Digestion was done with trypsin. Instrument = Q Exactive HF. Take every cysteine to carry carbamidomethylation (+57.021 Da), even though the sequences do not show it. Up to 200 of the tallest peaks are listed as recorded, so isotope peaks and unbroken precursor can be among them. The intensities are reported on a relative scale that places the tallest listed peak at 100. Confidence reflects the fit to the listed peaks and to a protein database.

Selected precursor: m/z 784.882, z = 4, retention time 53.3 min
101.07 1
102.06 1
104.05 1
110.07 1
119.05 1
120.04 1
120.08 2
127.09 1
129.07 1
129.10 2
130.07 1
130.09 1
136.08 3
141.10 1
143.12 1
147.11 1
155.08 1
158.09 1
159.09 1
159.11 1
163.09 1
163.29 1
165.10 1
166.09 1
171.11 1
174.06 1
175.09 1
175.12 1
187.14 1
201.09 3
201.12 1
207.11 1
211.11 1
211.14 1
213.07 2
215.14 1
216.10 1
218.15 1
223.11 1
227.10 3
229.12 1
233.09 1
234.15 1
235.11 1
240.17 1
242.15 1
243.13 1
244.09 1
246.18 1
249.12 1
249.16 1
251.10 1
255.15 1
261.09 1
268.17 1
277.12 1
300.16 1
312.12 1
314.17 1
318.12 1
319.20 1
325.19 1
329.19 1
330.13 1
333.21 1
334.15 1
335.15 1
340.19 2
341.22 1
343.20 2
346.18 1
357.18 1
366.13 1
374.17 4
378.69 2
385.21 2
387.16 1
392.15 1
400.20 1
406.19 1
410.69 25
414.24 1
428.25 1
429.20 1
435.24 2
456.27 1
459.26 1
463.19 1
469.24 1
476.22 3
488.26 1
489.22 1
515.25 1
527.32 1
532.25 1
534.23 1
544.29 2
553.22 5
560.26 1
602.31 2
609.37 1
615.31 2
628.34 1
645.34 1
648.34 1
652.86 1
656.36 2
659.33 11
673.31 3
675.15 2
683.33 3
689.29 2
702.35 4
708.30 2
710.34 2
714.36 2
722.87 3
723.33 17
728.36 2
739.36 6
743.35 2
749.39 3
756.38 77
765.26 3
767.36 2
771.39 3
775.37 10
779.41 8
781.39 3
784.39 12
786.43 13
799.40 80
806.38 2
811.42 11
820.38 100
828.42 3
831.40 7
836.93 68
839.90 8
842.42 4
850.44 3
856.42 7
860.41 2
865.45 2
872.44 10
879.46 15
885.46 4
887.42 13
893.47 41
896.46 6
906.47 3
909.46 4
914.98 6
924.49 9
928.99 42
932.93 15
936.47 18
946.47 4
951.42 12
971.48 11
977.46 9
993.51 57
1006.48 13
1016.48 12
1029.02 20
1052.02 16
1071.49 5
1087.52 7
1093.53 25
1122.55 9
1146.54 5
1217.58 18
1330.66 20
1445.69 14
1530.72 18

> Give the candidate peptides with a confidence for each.
VKDIAEADFGRLELDLAEAEMPGLM[Oxidation]ACR (high, 99%)

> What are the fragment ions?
{"102.06": "Imm-E", "104.05": "Imm-M", "120.08": "Imm-F", "127.09": "internal-PG-CO", "143.12": "internal-GL-CO", "155.08": "internal-PG", "158.09": "y1-NH3+", "171.11": "internal-GL", "175.12": "y1+", "201.09": "internal-AE", "201.12": "internal-DI-CO", "211.14": "b2-NH3+", "215.14": "internal-LE-CO", "229.12": "internal-DI", "233.09": "internal-EM-CO", "243.13": "internal-LE", "261.09": "internal-EM", "268.17": "internal-PGL", "277.12": "y4++", "300.16": "internal-DIA", "312.12": "internal-EAE-H2O", "314.17": "internal-IAE", "318.12": "y2-NH3+", "325.19": "b3-H2O+", "330.13": "internal-EAE", "335.15": "y2+", "343.20": "b3+", "378.69": "y7-CH4SO++", "385.21": "internal-IAEA", "406.19": "y3+", "410.69": "y7++", "428.25": "internal-KDIA", "429.20": "internal-DIAE", "456.27": "b4+", "476.22": "y8++", "489.22": "y4-CH4SO+", "515.25": "b10-NH3++", "527.32": "b5+", "553.22": "y4+", "602.31": "y5-CH4SO+", "656.36": "b6+", "659.33": "y6-CH4SO+", "714.36": "b13-NH3++", "722.87": "b13++", "723.33": "y6+", "756.38": "y7-CH4SO+", "779.41": "b14++", "820.38": "y7+", "828.42": "b15-NH3++", "836.93": "b15++", "842.42": "b8+", "887.42": "y8-CH4SO+", "893.47": "b16++", "928.99": "b17++", "951.42": "y8+", "971.48": "b9-H2O+", "993.51": "b18++", "1029.02": "b19++", "1093.53": "b20++"}
Probable co-eluting peptide: LPEFWEAIENWHPSAASNPR (3+, m/z 784.38): b3+ 340.19, y5+ 544.29, y7+ 702.35, y8+ 799.40, y9+ 936.47, y10+ 1122.55